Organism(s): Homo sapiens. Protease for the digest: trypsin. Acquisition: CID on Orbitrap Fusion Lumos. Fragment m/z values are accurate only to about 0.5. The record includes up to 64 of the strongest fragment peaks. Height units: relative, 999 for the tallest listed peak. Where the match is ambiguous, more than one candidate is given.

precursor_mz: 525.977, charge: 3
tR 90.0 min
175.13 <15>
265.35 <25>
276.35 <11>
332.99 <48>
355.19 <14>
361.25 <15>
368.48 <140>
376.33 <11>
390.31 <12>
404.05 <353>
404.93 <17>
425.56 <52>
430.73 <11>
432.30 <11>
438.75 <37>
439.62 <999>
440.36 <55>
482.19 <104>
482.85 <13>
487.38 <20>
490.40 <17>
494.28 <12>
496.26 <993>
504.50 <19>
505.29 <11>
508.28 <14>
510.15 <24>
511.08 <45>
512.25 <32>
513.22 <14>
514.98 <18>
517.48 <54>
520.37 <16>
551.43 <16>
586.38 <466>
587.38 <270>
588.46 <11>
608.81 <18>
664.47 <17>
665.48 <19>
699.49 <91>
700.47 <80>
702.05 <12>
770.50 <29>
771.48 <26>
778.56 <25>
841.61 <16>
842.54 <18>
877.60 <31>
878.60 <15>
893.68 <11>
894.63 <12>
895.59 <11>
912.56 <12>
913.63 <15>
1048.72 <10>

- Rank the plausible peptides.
  [TMT6plex]-AHLLAAALGPAGER (99%)

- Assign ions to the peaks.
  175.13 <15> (?)
265.35 <25> (y5²⁺)
276.35 <11> (?)
332.99 <48> (b4²⁺)
355.19 <14> (?)
361.25 <15> (?)
368.48 <140> (b5²⁺)
376.33 <11> (?)
390.31 <12> (?)
404.05 <353> (b6²⁺)
404.93 <17> (?)
425.56 <52> (?)
430.73 <11> (?)
432.30 <11> (?)
438.75 <37> (?)
439.62 <999> (b7²⁺)
440.36 <55> (?)
482.19 <104> (?)
482.85 <13> (?)
487.38 <20> (?)
490.40 <17> (?)
494.28 <12> (?)
496.26 <993> (b8²⁺)
504.50 <19> (?)
505.29 <11> (?)
508.28 <14> (?)
510.15 <24> (?)
511.08 <45> (?)
512.25 <32> (?)
513.22 <14> (?)
514.98 <18> (?)
517.48 <54> (?)
520.37 <16> (?)
551.43 <16> (?)
586.38 <466> (y6)
587.38 <270> (?)
588.46 <11> (?)
608.81 <18> (?)
664.47 <17> (?)
665.48 <19> (?)
699.49 <91> (y7)
700.47 <80> (?)
702.05 <12> (?)
770.50 <29> (y8)
771.48 <26> (?)
778.56 <25> (a6)
841.61 <16> (?)
842.54 <18> (?)
877.60 <31> (b7)
878.60 <15> (b7+i)
893.68 <11> (?)
894.63 <12> (?)
895.59 <11> (?)
912.56 <12> (?)
913.63 <15> (?)
1048.72 <10> (?)

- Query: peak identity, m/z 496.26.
  For m/z 496.26, the assignment is b8²⁺: the first 8 residues (AHLLAAAL), charge 2+.